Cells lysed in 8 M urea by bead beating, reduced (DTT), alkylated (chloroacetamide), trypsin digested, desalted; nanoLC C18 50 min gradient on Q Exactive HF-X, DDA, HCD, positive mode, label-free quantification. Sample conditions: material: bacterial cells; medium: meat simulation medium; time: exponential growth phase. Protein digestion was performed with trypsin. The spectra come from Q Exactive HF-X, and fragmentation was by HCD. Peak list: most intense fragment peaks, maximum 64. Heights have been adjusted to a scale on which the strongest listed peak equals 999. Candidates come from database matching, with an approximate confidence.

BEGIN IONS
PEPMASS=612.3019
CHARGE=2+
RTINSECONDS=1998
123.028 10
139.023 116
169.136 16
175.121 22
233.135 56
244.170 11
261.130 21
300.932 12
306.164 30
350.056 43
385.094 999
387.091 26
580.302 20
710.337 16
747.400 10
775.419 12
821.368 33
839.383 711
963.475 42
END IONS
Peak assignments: {"y2 +PK": 244.170, "y7": 747.400, "y9 +SE": 963.475, "b2 +M[Oxidation]L": 261.130, "a2": 233.135}
Interpretation: M[Oxidation]LSESEISSPK (0.90)
Theoretical neutral mass: 1222.5751 Da
Precursor error: +11.5 ppm
Explained intensity: 6%
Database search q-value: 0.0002
Organism: Carnobacterium maltaromaticum
Stretches of unproven order: M1-L2, S3-E4, S5-S9, P10-K11